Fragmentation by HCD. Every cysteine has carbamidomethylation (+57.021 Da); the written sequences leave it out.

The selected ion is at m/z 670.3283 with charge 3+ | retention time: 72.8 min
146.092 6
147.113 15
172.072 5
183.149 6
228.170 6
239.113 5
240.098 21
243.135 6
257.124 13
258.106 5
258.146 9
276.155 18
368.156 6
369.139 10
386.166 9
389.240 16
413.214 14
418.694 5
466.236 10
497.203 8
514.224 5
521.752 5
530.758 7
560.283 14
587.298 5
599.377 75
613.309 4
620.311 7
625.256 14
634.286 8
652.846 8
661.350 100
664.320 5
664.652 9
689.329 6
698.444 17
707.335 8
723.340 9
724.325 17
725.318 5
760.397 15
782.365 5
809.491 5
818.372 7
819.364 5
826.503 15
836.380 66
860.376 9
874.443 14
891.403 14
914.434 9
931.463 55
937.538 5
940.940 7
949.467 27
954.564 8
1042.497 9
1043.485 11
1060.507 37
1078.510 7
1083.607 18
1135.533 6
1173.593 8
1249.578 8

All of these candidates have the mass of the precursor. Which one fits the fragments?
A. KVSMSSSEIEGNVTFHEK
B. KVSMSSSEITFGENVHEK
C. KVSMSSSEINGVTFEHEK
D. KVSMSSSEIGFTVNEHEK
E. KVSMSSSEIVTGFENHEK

Option A, KVSMSSSEIEGNVTFHEK. Matched fragment ions of the b and y series: 24 for A, 16 for B, 17 for C, 16 for D and 17 for E.

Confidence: near certain
Fragment matches: y1 = 147.113, internal-GN = 172.072, b2 = 228.170, internal-EI = 243.135, y2-H2O = 258.146, y2 = 276.155, y3 = 413.214, b8^2 = 418.694, y8^2 = 466.236, y9-H2O^2 = 521.752, y9^2 = 530.758, y4 = 560.283, y10^2 = 587.298, b6 = 620.311, parent-H2O^3 = 664.320, parent-NH3^3 = 664.652, b7-H2O = 689.329, b7 = 707.335, y6 = 760.397, y14^2 = 782.365, b8-H2O = 818.372, b8-NH3 = 819.364, b8 = 836.380, y7 = 874.443, y16^2 = 891.403, y8-NH3 = 914.434, y8 = 931.463, y17^2 = 940.940, b9 = 949.467, y9-H2O = 1042.497, y9-NH3 = 1043.485, y9 = 1060.507, b10 = 1078.510, b11 = 1135.533, y10 = 1173.593, b12 = 1249.578